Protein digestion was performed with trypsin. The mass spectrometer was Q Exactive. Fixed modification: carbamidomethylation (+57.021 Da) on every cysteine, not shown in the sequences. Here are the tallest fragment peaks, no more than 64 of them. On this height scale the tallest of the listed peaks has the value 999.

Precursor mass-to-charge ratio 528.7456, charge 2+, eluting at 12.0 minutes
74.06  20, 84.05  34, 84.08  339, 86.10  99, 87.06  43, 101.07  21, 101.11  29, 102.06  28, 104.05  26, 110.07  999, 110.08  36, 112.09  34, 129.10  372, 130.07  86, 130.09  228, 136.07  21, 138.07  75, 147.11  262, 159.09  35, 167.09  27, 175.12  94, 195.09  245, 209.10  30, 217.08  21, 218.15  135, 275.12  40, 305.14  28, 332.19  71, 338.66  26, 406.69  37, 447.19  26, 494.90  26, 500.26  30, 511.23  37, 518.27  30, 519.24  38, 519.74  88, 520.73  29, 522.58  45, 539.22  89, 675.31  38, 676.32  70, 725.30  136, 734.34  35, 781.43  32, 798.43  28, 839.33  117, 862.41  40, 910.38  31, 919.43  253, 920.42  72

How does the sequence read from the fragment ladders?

A precursor at m/z 528.7456 with charge 2+ means a neutral mass of 1055.477 Da.

Starting from water plus a proton (19.018), the y series reads from the C-terminus:
y1 147.11: +128.09 = K
y2 218.15: +71.04 = A
y3 332.19: +114.04 = N
y4 518.27: +186.08 = W
y6 734.34: +216.07 = a gap, perhaps D + T, or E + S
y7 862.41: +128.07 = Q
y8 919.43: +57.02 = G
How far from the last y ion to MH+? 137.05 = H

b series, N-terminal end first, starting from the mass of a proton (1.007):
b2 195.09: +194.08 = a gap, perhaps G + H
b? 539.22: +344.13 = a stretch that the mass alone does not identify
b? 725.30: +186.08 = W
b? 839.33: +114.03 = N
b? 910.38: +71.05 = A
From the final b ion to the whole peptide (MH+ minus water): 128.09 = K

Together the steps give HGQ[216.07]WNAK, with each open stretch written as its mass.

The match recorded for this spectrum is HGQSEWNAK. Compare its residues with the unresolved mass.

- SE: calculated 216.075, observed 216.07
Its calculated mass is 1055.478 Da, and the precursor gives 1055.477.

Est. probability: 99%
Peak identities:
* 110.07 = immonium H
* 129.10 = y1-H2O+
* 84.08 = immonium K-NH3
* 147.11 = y1+
* 919.43 = y8+
* 195.09 = b2+
* 130.09 = y1-NH3+
* 725.30 = b6+
* 218.15 = y2+
* 839.33 = b7+
* 539.22 = b5+
* 519.74 = parent-H2O++
* 332.19 = y3+
* 87.06 = immonium N
* 862.41 = y7+
* 511.23 = a5+
* 159.09 = immonium W
* 734.34 = y6+
* 84.05 = immonium E-H2O
* 910.38 = b8+
* 518.27 = y4+
* 101.11 = immonium K
* 102.06 = immonium E
* 305.14 = b3-H2O+
* 167.09 = a2+
* 447.19 = b8-NH3++
* 217.08 = int. SE
* 101.07 = immonium Q